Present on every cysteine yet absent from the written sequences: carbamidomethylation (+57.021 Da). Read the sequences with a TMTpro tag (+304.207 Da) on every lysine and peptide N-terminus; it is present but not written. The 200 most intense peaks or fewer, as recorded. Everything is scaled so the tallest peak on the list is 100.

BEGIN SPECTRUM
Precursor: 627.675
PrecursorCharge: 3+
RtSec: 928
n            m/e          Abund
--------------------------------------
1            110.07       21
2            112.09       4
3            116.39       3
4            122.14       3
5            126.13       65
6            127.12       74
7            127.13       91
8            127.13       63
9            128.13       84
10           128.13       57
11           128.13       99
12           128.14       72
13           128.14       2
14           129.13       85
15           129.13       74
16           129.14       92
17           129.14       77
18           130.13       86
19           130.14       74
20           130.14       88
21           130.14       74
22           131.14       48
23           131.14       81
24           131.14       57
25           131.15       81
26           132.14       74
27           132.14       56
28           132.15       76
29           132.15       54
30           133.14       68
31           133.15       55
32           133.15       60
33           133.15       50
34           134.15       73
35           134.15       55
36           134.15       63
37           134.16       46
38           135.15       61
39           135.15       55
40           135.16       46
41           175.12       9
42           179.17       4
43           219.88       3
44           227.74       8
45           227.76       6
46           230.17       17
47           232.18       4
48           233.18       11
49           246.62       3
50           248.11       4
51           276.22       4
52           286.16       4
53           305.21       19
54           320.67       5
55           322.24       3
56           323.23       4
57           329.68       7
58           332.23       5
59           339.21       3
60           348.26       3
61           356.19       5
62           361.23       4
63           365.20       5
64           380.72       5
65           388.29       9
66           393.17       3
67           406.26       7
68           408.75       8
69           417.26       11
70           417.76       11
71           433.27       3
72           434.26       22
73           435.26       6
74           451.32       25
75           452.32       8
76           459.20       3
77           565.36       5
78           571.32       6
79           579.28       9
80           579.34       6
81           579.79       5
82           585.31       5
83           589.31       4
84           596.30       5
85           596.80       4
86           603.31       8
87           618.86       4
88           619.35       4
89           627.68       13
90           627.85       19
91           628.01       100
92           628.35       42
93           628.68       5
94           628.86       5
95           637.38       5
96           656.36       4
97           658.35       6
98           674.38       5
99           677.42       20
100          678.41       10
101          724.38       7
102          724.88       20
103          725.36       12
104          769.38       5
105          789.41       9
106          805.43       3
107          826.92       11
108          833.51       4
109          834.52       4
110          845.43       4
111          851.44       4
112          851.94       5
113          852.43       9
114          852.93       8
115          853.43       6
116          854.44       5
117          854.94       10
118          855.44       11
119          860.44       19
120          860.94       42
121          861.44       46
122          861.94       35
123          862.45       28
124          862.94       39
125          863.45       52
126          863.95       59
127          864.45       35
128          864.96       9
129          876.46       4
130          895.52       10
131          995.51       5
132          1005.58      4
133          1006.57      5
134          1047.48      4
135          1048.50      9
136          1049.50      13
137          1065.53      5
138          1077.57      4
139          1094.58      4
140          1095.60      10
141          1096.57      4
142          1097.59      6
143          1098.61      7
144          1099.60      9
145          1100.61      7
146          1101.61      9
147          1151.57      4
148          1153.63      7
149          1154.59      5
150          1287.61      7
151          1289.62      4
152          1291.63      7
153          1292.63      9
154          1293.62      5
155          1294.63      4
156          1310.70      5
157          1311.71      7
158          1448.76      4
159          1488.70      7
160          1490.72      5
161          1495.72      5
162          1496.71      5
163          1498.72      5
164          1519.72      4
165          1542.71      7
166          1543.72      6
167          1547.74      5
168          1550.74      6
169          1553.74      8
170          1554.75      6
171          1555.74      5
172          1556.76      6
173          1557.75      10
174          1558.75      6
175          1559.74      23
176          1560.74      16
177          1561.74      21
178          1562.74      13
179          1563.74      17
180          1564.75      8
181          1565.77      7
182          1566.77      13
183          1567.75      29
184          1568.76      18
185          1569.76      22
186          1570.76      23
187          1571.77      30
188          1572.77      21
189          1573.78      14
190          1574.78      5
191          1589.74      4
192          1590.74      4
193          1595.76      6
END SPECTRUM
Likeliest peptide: EHSAFGDRPEK - high, 99%
Modified residues: only the fixed ones; Theoretical neutral mass: 1880.0038 Da; Cleavages seen: 8 of 10; Protein match: Protein transport protein Sec16A (SEC16A, O15027); Location: 1303-1313; Protein's organism: Homo sapiens; Order taken from the database: G6-D7, P9-E10
Fragment annotation:
y1: 451.32
y3: 677.42
y3(2+): 339.21
y4: 833.51
y4(2+): 417.26
y6: 1005.58
y9: 1310.70
y10(2+): 724.38
b1: 434.26
b2: 571.32
b2(2+): 286.16
b3: 658.35
b3(2+): 329.68
b4(2+): 365.20
b5: 876.46
b7: 1048.50
y4-NH3(2+): 408.75
b3-H2O(2+): 320.67
b4-H2O(2+): 356.19
a1: 406.26
precursor(3+): 627.68
Imm-H: 110.07
Imm-R-NH3: 112.09
whole tag: 305.21
reporter: 126.13
reporter: 127.12
reporter: 127.13
reporter: 127.13
reporter: 128.13
reporter: 128.13
reporter: 128.13
reporter: 128.14
reporter: 128.14
reporter: 129.13
reporter: 129.13
reporter: 129.14
reporter: 129.14
reporter: 130.13
reporter: 130.14
reporter: 130.14
reporter: 130.14
reporter: 131.14
reporter: 131.14
reporter: 131.14
reporter: 131.15
reporter: 132.14
reporter: 132.14
reporter: 132.15
reporter: 132.15
reporter: 133.14
reporter: 133.15
reporter: 133.15
reporter: 133.15
reporter: 134.15
reporter: 134.15
reporter: 134.15
reporter: 134.16
reporter: 135.15
reporter: 135.15
reporter: 135.16
y4(2+) M+1: 417.76
b1 M+1: 435.26
y1 M+1: 452.32
y4 M+1: 834.52
y9 M+1: 1311.71

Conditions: Organism(s): Homo sapiens. Conditions of this sample: material: cells. Proteolysis was carried out with trypsin. Which fragmentation method? HCD.